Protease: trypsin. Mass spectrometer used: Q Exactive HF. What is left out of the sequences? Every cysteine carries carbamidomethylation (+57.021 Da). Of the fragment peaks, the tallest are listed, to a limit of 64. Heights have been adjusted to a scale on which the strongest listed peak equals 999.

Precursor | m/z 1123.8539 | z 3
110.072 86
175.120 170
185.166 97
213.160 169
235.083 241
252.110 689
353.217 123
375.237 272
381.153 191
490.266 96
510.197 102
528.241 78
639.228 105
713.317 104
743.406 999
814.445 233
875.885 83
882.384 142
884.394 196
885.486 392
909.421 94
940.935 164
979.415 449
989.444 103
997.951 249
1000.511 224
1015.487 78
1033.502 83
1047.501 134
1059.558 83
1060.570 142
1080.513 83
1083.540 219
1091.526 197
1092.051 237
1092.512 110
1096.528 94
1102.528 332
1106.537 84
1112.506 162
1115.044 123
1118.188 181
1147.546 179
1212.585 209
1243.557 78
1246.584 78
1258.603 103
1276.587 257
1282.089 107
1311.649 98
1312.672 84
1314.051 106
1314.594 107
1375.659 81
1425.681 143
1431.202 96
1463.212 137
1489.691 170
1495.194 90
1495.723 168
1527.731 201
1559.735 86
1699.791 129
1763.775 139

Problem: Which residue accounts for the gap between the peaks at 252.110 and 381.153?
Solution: Here the gap is 129.043, a match for glutamate (E) with its residue mass of 129.043.

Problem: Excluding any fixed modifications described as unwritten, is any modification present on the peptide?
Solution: Yes, record oxidation on M6 and oxidation on M21.

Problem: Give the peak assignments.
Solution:
175.120  y(1)
375.237  y(3)
490.266  y(4)
743.406  y(7)
814.445  y(8)
885.486  y(9)
1000.511  y(10)
1147.546  y(11)
1276.587  y(12)
1375.659  y(13)
1489.691  y(14)
1495.194  y(28)^2
1559.735  y(29)^2
252.110  b(2)
381.153  b(3)
510.197  b(4)
713.317  b(12)^2
884.394  b(16)^2
940.935  b(17)^2
997.951  b(18)^2
1047.501  b(19)^2
1083.540  y(11)-CH4SO
1212.585  y(12)-CH4SO
1463.212  y(28)-CH4SO^2
1527.731  y(29)-CH4SO^2
235.083  b(2)-NH3
875.885  b(16)-NH3^2
989.444  b(18)-NH3^2
1102.528  precursor-CH4SO^3
1118.188  precursor-NH3^3
110.072  imm H

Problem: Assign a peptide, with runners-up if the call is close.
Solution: NHEEEM[Oxidation]NALRGQVGGEINVEM[Oxidation]DAAPGVDLSR
Probability correct: 0.99
Other candidates: -

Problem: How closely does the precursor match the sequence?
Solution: By calculation the m/z is 1123.8527, which means an error of +1.1 ppm.

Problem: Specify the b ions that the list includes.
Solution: b2, b3, b4, b12, b16, b17, b18 and b19.

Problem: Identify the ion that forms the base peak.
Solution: m/z 743.406 is assigned as y(7), that is, the last 7 residues (PGVDLSR), charge 1+.